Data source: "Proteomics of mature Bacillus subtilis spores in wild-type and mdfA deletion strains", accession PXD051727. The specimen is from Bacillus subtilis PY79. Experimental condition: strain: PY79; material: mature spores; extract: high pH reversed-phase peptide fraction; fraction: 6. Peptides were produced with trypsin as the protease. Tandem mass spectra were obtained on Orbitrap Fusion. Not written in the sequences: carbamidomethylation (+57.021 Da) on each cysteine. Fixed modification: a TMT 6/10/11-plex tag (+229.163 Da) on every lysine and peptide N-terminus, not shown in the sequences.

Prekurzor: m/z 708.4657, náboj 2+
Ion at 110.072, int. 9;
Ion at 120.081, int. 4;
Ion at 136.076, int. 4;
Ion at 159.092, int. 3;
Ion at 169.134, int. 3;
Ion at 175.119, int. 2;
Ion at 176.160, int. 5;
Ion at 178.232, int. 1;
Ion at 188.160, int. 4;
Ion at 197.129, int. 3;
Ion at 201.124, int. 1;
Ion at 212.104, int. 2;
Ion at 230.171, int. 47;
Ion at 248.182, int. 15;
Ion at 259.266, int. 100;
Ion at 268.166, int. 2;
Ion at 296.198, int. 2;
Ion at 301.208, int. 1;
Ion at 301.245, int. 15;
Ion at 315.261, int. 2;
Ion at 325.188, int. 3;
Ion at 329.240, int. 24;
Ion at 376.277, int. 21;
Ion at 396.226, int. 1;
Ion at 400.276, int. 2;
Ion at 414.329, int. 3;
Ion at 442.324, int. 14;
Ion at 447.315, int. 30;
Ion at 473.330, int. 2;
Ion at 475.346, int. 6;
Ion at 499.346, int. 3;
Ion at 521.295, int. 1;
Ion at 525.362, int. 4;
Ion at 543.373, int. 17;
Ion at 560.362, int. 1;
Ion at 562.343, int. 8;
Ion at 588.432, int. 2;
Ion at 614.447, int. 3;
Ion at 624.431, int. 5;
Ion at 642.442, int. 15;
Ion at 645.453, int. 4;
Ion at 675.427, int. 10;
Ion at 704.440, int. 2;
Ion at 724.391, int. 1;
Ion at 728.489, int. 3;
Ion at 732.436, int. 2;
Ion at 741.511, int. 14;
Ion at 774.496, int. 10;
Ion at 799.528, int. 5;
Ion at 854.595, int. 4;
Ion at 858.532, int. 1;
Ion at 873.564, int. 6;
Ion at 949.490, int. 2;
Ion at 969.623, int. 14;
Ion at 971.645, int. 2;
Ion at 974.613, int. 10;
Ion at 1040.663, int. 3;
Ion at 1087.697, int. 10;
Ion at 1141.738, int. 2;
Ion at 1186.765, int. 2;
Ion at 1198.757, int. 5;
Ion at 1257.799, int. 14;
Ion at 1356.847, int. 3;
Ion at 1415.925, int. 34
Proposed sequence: VITVVLN[Deamidated]AK (prob. 0.99)
Formula: C60[13C]8H120N12[15N]2O17; Precursor mass error: +0.2 ppm; Bond coverage: 8 of 8; Protein match: D-alanyl-D-alanine carboxypeptidase DacA (dacA, P08750); Position in protein: 280-288; Species: Bacillus subtilis; Precursor neutral mass: 1414.917 Da; Order not fixed by the main ion series: none
Peak labels: 376.277 -> y1, 447.315 -> y2, 562.343 -> y3, 675.427 -> y4, 774.496 -> y5, 873.564 -> y6, 974.613 -> y7, 1087.697 -> y8, 329.240 -> b1, 442.324 -> b2, 543.373 -> b3, 642.442 -> b4, 741.511 -> b5, 854.595 -> b6, 969.623 -> b7, 1040.663 -> b8, 525.362 -> b3-H2O, 624.431 -> b4-H2O, 301.245 -> a1, 414.329 -> a2, 614.447 -> a4, 1415.925 -> precursor, 201.124 -> int(TV), 230.171 -> intact tag